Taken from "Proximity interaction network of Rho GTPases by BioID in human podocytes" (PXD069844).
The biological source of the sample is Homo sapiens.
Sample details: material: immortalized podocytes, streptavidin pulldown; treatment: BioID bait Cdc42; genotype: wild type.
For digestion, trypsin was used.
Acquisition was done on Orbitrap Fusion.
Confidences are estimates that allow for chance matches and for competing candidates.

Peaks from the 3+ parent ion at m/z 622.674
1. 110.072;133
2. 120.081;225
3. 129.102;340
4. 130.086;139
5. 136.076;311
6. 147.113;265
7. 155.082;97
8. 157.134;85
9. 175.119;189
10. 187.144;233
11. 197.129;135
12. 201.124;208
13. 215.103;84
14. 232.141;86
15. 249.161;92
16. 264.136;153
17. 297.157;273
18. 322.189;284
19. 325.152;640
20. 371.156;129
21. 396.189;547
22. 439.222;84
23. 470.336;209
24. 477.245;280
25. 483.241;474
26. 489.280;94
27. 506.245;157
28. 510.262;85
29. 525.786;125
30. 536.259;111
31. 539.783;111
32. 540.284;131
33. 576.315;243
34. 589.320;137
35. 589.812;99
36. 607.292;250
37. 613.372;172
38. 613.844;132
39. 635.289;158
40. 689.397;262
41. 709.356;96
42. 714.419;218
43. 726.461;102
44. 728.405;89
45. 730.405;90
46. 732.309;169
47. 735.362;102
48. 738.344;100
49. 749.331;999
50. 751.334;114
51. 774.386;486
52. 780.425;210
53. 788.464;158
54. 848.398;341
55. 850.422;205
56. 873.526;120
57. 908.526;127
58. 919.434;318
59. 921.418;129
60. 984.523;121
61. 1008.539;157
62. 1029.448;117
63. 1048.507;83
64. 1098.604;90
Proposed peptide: [Formyl]-LDKSQIHDIVLVGGSTR (very low, 30%); alternatively LDKS[Formyl]QIHDIVLVGGSTR (very low, 5%); alternatively other (medium, 65%)
Same sequence; the site is what is uncertain.
Neutral mass: 1865.000 Da
Peaks accounted for under the best match:
ion	m/z
Imm-H	110.072
y1	175.119
y5	477.245
b8^2	483.241
b9^2	539.783
b9^2 M+1	540.284
y6	576.315
b10^2	589.320
y7	689.397
y8	788.464